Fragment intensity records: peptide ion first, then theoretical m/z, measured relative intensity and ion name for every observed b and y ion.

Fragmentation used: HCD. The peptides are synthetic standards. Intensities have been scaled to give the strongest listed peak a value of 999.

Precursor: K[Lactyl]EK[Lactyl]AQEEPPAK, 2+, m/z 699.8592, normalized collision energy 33
147.113 108 y1
218.150 26 y2
315.203 144 y3
330.166 221 b2
412.255 999 y4
530.282 289 b3
535.280 37 y9^2
541.298 73 y5
601.319 127 b4
670.341 92 y6
729.378 36 b5
798.399 146 y7
858.420 50 b6
869.436 393 y8
987.463 66 b7
1069.552 342 y9
1198.595 120 y10

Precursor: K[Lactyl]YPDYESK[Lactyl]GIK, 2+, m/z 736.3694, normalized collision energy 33
147.113 66 y1
260.197 38 y2
317.218 52 y3
364.187 90 b2
461.239 9 b3
517.334 56 y4
554.780 210 y9^2
604.366 129 y5
636.311 27 y10^2
733.409 59 y6
896.472 203 y7
1011.499 181 y8
1108.552 999 y9
1271.615 34 y10

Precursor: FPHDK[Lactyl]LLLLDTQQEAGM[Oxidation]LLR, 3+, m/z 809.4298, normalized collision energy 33
175.119 502 y1
288.203 250 y2
382.187 51 b3
401.287 189 y3
405.711 60 b6^2
462.253 154 b7^2
497.214 46 b4
518.795 159 b8^2
548.323 62 y4
605.344 473 y5
676.381 495 y6
683.374 52 b11^2
697.330 206 b5
805.424 742 y7
810.414 452 b6
811.433 203 b13^2
923.499 999 b7
933.482 722 y8
1036.583 961 b8
1061.541 207 y9
1149.667 366 b9
1162.589 119 y10
1264.694 266 b10
1277.615 194 y11
1365.741 99 b11
1390.699 92 y12
1493.800 84 b12

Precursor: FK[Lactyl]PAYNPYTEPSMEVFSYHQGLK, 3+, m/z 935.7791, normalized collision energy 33
147.113 153 y1
260.197 35 y2
317.218 103 y3
348.192 641 b2
416.719 30 y7^2
445.245 37 b3
445.277 142 y4
445.724 30 b7^2
490.253 54 y8^2
516.282 77 b4
582.336 370 y5
669.829 21 y11^2
679.345 82 b5
745.399 162 y6
761.872 186 y13^2
793.388 214 b6
826.393 32 y14^2
832.431 385 y7
876.917 42 y15^2
958.448 42 y16^2
979.500 533 y8
1006.975 252 y17^2
1063.996 26 y18^2
1078.568 256 y9
1207.611 193 y10
1229.573 109 y21^2
1283.594 38 b10
1338.651 112 y11
1425.683 99 y12
1522.736 999 y13
1651.778 132 y14
1752.826 176 y15
1915.890 43 y16

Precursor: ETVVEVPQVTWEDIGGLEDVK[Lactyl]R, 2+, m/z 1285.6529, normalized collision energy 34
175.119 894 y1
231.098 270 b2
330.166 999 b3
375.235 219 y2
429.234 441 b4
474.303 625 y3
558.277 579 b5
589.330 250 y4
945.500 688 y8
1058.584 526 y9
1173.611 460 y10
1302.654 322 y11
1589.781 596 y13
1913.960 939 y16